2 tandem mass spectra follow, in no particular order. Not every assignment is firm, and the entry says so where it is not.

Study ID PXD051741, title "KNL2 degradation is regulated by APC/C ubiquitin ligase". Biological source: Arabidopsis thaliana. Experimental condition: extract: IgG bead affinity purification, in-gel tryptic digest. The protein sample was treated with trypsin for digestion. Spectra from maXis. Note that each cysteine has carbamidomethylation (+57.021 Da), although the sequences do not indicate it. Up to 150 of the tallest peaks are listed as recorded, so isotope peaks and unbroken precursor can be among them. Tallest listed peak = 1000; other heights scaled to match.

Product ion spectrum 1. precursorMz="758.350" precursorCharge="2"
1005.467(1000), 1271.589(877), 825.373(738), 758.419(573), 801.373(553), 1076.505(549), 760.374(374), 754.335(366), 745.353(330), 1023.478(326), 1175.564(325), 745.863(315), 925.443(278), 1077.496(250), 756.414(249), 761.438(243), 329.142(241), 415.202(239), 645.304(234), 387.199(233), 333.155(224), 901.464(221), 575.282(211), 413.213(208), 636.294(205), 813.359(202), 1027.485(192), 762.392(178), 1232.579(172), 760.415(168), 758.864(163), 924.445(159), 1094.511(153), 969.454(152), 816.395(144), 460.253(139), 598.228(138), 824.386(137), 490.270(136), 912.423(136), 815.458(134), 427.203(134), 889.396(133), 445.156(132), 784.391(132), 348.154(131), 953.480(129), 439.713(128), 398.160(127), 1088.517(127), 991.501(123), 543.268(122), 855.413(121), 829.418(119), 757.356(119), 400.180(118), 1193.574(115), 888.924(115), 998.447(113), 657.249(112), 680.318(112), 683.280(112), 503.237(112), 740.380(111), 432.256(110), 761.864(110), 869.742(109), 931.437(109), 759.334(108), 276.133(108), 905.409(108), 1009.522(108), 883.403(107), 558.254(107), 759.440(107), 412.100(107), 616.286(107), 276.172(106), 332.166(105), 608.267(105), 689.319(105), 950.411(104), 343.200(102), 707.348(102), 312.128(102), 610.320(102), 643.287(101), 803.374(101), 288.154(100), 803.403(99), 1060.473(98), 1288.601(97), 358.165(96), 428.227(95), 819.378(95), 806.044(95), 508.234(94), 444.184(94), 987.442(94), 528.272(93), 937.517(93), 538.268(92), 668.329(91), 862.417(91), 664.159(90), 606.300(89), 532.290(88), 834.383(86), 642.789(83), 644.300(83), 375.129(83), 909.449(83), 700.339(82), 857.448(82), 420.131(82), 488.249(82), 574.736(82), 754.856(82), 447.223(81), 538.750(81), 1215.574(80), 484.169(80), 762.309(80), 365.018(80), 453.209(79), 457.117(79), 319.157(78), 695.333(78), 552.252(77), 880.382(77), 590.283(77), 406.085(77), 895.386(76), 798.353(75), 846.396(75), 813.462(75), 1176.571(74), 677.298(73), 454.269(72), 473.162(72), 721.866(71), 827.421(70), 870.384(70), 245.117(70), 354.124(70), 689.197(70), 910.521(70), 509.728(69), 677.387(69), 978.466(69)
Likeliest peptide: (ac)-TTPSYVAFTDSER
Est. probability: 0.35
Could also be: anything else, 0.65
Peak annotations: 1271.589 = y11+ | 825.373 = y7+ | 754.335 = y6+ | 636.294 = y11++ | 924.445 = y8+

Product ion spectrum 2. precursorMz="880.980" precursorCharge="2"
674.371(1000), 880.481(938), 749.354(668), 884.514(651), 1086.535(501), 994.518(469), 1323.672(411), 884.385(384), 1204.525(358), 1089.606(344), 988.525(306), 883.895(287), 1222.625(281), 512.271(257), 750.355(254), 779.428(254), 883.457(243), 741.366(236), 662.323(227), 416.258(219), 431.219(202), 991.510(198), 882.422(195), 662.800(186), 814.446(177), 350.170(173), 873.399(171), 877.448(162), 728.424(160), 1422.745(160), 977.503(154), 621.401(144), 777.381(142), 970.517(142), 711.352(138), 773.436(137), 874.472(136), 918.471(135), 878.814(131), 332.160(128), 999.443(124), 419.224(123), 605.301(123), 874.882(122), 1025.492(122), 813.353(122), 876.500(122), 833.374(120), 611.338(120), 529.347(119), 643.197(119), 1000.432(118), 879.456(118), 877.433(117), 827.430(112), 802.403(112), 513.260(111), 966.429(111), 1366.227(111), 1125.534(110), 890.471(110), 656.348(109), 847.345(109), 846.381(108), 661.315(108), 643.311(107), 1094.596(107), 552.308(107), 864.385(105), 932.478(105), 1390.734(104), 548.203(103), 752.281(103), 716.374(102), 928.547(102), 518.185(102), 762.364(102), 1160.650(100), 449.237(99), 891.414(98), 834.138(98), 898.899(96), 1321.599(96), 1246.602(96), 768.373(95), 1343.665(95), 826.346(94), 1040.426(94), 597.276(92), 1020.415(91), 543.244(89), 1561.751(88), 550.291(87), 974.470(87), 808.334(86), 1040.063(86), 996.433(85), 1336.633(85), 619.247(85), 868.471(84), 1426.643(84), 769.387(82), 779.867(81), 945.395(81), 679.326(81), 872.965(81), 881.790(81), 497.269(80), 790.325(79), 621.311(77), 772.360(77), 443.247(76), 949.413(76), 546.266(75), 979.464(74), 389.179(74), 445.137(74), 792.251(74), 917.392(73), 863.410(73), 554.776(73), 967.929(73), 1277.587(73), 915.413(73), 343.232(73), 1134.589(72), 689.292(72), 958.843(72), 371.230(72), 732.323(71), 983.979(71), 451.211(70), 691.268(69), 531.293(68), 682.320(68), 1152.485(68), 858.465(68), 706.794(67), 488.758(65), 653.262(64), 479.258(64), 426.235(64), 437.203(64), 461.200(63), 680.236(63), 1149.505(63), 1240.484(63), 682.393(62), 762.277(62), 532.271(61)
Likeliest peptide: SLGLETAGGVM(ox)TVLIQR
Est. probability: 0.60
Could also be: anything else, 0.40
Peak annotations: 1089.606 = y10+ | 416.258 = y3+ | 876.500 = y7+ | 529.347 = y4+ | 1390.734 = y13+ | 1160.650 = y11+ | 343.232 = a4+ | 371.230 = b4+